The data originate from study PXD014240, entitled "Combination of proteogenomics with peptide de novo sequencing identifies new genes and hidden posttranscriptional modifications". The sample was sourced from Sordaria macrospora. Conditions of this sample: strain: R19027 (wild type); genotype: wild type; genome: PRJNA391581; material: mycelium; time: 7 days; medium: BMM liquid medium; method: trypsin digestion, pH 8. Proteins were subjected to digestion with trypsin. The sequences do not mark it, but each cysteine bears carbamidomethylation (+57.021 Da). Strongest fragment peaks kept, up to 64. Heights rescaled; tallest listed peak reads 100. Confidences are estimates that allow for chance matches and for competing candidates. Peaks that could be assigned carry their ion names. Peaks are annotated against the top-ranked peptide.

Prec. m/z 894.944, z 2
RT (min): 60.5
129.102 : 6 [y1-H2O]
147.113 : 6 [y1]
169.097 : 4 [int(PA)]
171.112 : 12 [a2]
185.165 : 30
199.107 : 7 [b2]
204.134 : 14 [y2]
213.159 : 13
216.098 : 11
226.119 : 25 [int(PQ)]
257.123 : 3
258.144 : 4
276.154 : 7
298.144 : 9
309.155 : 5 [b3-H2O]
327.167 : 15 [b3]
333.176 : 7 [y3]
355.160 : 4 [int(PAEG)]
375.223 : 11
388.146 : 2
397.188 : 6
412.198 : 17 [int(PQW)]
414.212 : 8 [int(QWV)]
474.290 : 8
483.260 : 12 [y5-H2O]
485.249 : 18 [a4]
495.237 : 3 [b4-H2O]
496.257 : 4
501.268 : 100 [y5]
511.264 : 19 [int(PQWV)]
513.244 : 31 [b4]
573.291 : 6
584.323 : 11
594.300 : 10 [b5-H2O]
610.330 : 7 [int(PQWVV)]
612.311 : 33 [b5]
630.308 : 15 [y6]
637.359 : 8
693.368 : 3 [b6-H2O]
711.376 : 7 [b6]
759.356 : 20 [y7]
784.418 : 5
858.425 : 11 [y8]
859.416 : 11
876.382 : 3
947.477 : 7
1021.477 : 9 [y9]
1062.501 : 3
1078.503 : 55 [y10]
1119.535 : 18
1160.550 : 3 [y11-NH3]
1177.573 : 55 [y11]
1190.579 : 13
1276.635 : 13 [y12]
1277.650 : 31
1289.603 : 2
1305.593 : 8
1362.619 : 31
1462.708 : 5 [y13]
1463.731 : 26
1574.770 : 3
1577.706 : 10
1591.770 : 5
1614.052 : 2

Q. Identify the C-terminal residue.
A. Lysine (K)

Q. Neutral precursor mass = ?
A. Result 1787.873 Da; calc: (m/z − 1.00728) × 2.

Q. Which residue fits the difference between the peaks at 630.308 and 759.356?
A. The spacing comes out at 129.048. That corresponds to glutamate (E), residue mass 129.043.

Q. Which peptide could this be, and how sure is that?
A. TPQWVVGYVEEPAEGK
Probability: 0.99
Alternative assignments: none close
Probable co-eluting peptide: VISQGDAGDYFYVVEK (2+, m/z 895.44): 213.159 b2, 276.154 y2, 375.223 y3, 474.290 y4, 784.418 y6, 1119.535 y9, 1305.593 y11, 1362.619 y12, 1577.706 y14